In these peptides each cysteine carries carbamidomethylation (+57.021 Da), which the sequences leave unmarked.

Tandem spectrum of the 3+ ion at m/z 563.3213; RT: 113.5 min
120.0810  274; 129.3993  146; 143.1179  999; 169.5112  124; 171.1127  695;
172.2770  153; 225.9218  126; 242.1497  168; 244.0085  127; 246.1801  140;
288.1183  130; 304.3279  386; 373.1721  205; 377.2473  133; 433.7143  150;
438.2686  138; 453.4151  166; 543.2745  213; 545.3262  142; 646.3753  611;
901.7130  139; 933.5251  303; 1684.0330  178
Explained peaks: 143.1179 is a2, 171.1127 is b2, 242.1497 is b3, 246.1801 is y2, 288.1183 is int TDA, 373.1721 is int AVSD, 543.2745 is b6, 545.3262 is y5, 646.3753 is y6, 933.5251 is y9
Candidate sequences:
  AVAVSDVISSITDALVK | 0.90
Molecular formula: C74H130N18O26 | Monoisotopic mass: 1686.9404 Da | Matched intensity: 62% | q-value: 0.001 | Observed mass: 1686.942 Da | Residues the ladder does not order: A1-V2, V4-D6, V7-I8, S9-I11, D13-L15, V16-K17

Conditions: Cleavage enzyme: trypsin. What were the spectra measured on? Q Exactive.